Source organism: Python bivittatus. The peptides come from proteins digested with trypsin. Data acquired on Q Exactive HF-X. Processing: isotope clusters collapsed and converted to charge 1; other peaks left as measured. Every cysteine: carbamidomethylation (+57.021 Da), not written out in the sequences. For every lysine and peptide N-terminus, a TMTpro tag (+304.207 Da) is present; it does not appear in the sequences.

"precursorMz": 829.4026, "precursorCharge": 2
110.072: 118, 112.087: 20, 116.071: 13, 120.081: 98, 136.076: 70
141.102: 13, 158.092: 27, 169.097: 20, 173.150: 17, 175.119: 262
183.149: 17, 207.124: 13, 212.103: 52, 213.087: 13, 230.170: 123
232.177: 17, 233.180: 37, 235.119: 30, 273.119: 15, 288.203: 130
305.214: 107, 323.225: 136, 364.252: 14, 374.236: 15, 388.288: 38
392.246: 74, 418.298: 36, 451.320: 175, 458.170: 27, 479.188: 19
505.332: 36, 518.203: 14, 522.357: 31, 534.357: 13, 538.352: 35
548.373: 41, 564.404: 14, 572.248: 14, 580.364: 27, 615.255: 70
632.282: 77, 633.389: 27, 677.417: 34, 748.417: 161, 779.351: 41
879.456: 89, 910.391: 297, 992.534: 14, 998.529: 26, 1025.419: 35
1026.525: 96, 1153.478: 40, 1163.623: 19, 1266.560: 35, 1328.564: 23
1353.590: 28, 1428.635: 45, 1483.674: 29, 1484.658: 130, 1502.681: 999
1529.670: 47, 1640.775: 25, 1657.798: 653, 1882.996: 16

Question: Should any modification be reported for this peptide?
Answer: The answer is no.

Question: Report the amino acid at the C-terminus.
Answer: Arginine (R)

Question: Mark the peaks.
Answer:
* 175.119 = y1
* 632.282 = y5
* 779.351 = y6
* 910.391 = y7
* 1025.419 = y8
* 1153.478 = y9
* 1266.560 = y10
* 392.246 = b1
* 505.332 = b2
* 633.389 = b3
* 748.417 = b4
* 879.456 = b5
* 1026.525 = b6
* 158.092 = y1-NH3
* 273.119 = y2-NH3
* 518.203 = y4-NH3
* 615.255 = y5-NH3
* 364.252 = a1
* 998.529 = a6
* 1657.798 = p
* 458.170 = internal PNMD
* 112.087 = immonium R-NH3
* 120.081 = immonium F
* 305.214 = cleaved tag

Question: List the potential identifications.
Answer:
1) SIQDMFPNMDR (confident)